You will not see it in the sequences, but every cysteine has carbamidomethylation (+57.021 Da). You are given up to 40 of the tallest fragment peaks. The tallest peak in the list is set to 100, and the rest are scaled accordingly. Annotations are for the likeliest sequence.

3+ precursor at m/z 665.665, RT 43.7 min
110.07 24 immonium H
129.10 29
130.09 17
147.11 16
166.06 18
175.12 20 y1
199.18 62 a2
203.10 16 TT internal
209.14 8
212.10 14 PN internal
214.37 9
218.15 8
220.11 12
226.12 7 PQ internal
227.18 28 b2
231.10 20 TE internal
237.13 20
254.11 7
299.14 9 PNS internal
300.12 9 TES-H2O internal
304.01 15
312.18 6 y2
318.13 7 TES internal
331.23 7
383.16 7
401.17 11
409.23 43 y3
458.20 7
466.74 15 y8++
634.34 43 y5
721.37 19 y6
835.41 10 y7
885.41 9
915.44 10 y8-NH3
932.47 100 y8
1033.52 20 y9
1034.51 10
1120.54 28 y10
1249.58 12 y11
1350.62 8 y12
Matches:
1) ILTESTTESTPNSPQPHR: secure, 99%
PTMs: none
Formula: C83H135N25O32
Monoisotopic mass: 1993.9705 Da
Cleavages seen: 12 of 17
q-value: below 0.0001
Protein: Metalloprotease (HCBAA847_0581, A0AAI8MLK0)
Position in protein: 96-113
Taxon: Helicobacter cinaedi
Precursor neutral mass: 1993.973 Da

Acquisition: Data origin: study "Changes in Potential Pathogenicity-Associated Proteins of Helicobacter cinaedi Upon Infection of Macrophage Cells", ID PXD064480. This one is from Helicobacter cinaedi CCUG 18818 = ATCC BAA-847. Sample details: strain: ATCC BAA-847. Digestion of the proteins employed trypsin. Instrument of acquisition: Q Exactive HF.